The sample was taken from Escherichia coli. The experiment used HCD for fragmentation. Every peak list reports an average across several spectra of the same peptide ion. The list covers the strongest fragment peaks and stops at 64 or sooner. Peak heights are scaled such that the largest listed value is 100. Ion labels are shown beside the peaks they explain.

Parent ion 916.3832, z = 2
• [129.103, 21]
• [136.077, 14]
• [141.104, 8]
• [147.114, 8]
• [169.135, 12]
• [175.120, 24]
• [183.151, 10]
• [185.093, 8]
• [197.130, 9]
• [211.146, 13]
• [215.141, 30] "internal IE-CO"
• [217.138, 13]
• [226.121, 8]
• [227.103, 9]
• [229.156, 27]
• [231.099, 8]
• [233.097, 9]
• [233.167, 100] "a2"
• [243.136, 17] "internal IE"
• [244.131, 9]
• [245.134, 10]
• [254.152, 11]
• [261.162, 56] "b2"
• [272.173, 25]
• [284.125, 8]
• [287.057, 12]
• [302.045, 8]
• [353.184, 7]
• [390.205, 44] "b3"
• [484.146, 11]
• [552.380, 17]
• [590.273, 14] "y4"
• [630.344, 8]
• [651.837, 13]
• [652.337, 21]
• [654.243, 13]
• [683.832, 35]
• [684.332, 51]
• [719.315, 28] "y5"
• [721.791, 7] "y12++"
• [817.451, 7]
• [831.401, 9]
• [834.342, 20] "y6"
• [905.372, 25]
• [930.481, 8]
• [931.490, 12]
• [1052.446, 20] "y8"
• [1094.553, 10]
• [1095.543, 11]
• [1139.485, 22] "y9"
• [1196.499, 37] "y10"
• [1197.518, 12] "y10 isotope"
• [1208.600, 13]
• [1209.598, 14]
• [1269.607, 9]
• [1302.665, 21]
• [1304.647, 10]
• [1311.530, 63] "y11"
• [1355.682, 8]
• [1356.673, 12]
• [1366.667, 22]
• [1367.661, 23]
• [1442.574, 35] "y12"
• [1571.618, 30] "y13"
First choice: FIEMN[Deamidated]GSFADENRDW (confidence 99%)
Mods: deamidation on N5; Chemical formula: C80H110N20O28S; Calculated monoisotopic mass: 1830.7519 Da; Intensity explained: 44%; Backbone bonds with an ion: 9 of 14; Source protein: Antitoxin CcdA (ccdA, P62552); Position in protein: 58-72